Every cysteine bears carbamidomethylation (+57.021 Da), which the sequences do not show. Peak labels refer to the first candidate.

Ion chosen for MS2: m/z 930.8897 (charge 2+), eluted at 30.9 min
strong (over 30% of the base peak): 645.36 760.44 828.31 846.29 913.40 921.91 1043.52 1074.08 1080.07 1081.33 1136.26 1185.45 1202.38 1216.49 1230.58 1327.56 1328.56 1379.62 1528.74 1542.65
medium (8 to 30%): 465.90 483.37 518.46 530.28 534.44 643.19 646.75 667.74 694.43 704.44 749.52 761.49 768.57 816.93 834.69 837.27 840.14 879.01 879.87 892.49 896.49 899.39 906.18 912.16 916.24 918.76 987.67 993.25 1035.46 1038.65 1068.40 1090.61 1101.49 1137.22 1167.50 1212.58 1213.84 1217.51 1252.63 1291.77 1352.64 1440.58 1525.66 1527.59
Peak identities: 645.36: y5; 760.44: y6; 1167.50: y9; 1327.56: y10; 1440.58: y11; 1527.59: y12; 846.29: y13^2+; 534.44: b5; 694.43: b6; 1101.49: b9; 1216.49: b10; 1379.62: b11; 1542.65: b12; 921.91: precursor-H2O^2+; 761.49: y6 13C; 1217.51: b10 13C; 1328.56: y10 13C
Plausible peptides:
  GIYSLCEDYDYYGSR (0.99)
Molecular formula: C82H113N19O29S; Precursor mass error: -1.3 ppm; Cleavages seen: 9 of 14; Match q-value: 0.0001; Observed mass: 1859.765 Da

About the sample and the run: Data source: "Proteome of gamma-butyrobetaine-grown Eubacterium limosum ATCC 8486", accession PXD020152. The analysed material came from Eubacterium limosum. Recorded for this sample: strain: ATCC 8486; genome: CP019962.1; material: cells; treatment: gamma-butyrobetaine as growth substrate; dose: 50 mM; medium: defined anaerobic low salt medium. Protein digestion was performed with trypsin. Measurements were performed with Orbitrap Fusion as the instrument. Low-resolution MS/MS; allow 0.5 m/z on fragment masses.